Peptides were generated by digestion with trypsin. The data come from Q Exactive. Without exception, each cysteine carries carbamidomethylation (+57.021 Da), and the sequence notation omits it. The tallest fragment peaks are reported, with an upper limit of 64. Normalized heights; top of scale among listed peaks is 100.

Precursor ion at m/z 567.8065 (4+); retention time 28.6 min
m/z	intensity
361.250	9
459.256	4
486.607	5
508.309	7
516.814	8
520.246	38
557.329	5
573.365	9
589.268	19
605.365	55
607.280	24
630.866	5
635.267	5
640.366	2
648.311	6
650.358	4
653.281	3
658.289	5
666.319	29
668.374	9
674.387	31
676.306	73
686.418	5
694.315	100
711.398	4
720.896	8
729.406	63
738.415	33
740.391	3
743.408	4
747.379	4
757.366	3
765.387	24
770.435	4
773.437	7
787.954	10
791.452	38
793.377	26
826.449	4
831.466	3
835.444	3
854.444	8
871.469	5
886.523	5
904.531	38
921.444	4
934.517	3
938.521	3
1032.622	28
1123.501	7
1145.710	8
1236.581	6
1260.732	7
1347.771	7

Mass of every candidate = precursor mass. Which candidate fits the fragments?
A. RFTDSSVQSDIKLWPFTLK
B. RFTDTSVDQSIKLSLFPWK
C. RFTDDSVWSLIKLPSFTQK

A, RFTDSSVQSDIKLWPFTLK.

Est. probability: 99%
Fragment matches:
y3+ 361.250
int. PFTL 459.256
y4+ 508.309
y8++ 516.814
b4+ 520.246
y9++ 573.365
b5-H2O+ 589.268
y5+ 605.365
b5+ 607.280
y10++ 630.866
a6+ 666.319
y11++ 674.387
b6-H2O+ 676.306
b6+ 694.315
y12-H2O++ 729.406
y12++ 738.415
a7+ 765.387
y6-H2O+ 773.437
y13++ 787.954
y6+ 791.452
b7+ 793.377
y14++ 831.466
y7-H2O+ 886.523
y7+ 904.531
b8+ 921.444
y8+ 1032.622
b10+ 1123.501
y9+ 1145.710
b11+ 1236.581
y10+ 1260.732
y11+ 1347.771